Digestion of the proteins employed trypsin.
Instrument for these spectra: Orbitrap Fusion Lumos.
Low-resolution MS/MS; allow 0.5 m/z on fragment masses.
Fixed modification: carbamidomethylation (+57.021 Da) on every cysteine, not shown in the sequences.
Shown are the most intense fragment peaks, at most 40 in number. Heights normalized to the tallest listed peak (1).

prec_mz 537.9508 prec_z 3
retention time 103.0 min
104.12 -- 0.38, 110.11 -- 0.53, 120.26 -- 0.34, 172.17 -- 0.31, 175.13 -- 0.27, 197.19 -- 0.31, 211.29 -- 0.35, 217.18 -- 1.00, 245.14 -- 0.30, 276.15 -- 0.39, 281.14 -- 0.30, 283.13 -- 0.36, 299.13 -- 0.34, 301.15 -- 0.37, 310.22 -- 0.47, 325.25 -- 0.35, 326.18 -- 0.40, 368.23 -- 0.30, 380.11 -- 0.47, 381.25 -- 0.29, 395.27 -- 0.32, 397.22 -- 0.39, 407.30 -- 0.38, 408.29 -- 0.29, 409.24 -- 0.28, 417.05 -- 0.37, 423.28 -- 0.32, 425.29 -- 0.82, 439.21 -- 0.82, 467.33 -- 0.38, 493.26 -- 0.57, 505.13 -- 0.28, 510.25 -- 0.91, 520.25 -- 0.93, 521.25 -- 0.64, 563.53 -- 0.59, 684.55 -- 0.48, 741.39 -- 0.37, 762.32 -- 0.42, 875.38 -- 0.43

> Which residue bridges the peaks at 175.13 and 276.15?
Peak-to-peak difference 101.02; matches threonine (T), residue mass 101.05.

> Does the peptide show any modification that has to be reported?
No.

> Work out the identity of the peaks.
175.13: y1, 276.15: y2, 762.32: y6, 875.38: y7, 563.53: y9^2, 684.55: y11^2, 741.39: y12^2, 245.14: b2, 217.18: a2, 104.12: imm(M), 110.11: imm(H)

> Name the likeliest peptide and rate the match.
MLLEHLIDELETR
How sure: secure, 99%

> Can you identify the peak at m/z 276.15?
m/z: 276.15 | Ion: y2 | Description: the last 2 residues (TR), charge 1+